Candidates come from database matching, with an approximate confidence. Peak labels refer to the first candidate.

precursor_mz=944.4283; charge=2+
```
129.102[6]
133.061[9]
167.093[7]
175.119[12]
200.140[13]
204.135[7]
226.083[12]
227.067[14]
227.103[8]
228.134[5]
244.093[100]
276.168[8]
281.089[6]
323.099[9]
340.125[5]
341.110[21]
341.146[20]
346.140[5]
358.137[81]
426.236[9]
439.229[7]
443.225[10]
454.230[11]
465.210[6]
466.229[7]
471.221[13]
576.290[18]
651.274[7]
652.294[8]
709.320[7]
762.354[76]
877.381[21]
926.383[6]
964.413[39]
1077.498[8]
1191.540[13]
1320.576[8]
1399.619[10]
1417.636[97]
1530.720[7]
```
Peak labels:
175.119	y1+
200.140	internal-NL-CO
226.083	b2-H2O+
227.067	b2-NH3+
227.103	internal-PE
228.134	internal-NL
244.093	b2+
276.168	y2+
340.125	b3-H2O+
341.110	b3-NH3+
341.146	internal-PEN
358.137	b3+
439.229	y3+
443.225	a4+
454.230	internal-NLPE
471.221	b4+
576.290	y4+
709.320	y12++
762.354	y6+
877.381	y7+
964.413	y8+
1077.498	y9+
1191.540	y10+
1320.576	y11+
1399.619	y12-H2O+
1417.636	y12+
1530.720	y13+
Possible identities:
1. DQNLPENISN(deam)GEHYTR	near certain, 99%
Mods: deamidation on N10
Molecular formula: C78H118N24O31
Calculated mass: 1886.8395 Da
Mass error: +1.4 ppm
Protein match: Solute carrier family 22 member 23 (SLC22A23, A1A5C7)
Species: Homo sapiens
Measured neutral mass: 1886.842 Da

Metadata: The biological material was derived from Homo sapiens. Recorded for this sample: clinical group: histologically normal; time: fetal; material: brain; extract: basic reversed-phase peptide fractionation; method: basic reversed-phase fractionation, LTQ Orbitrap Elite; fraction: 04. Protease: trypsin. The peptide ions were fragmented by HCD.